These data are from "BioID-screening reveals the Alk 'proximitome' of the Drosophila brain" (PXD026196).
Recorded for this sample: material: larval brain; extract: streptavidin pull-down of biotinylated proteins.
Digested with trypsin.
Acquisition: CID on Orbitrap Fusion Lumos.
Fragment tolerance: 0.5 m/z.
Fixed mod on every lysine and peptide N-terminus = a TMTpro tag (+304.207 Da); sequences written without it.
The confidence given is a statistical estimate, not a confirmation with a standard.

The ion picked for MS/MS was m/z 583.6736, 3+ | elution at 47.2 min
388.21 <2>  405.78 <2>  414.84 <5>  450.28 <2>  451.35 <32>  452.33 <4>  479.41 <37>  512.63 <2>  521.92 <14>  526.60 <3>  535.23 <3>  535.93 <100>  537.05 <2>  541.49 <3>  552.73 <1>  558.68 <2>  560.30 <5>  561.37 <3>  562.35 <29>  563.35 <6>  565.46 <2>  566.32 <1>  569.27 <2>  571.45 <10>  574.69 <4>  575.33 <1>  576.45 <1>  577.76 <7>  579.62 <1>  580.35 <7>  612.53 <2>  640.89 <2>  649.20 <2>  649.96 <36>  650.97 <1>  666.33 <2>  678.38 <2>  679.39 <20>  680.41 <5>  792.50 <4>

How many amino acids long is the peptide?
10 amino acid residues.

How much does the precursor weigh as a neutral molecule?
Taking the proton mass 1.00728 off the m/z and then multiplying by 3 gives 1747.999 Da.

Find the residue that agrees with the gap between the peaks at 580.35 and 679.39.
That is a gap of 99.04, so it matches valine (V) (residue mass 99.07).

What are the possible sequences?
VHASEELVEK [near certain]

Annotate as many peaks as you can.
414.84 b5++; 451.35 y1+; 479.41 b6++; 535.93 b7++; 562.35 y2-H2O+; 569.27 y7++; 580.35 y2+; 649.96 b9++; 679.39 y3+; 680.41 y3+ M+1; 792.50 y4+

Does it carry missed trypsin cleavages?
No missed cleavages.

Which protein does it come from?
General odorant-binding protein 99b (Obp99b, Q9VAI6), residues 44 to 53.

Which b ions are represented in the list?
b5, b6, b7 and b9.

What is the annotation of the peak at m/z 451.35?
At m/z 451.35: y1+, corresponding to the last residue (K), charge 1+.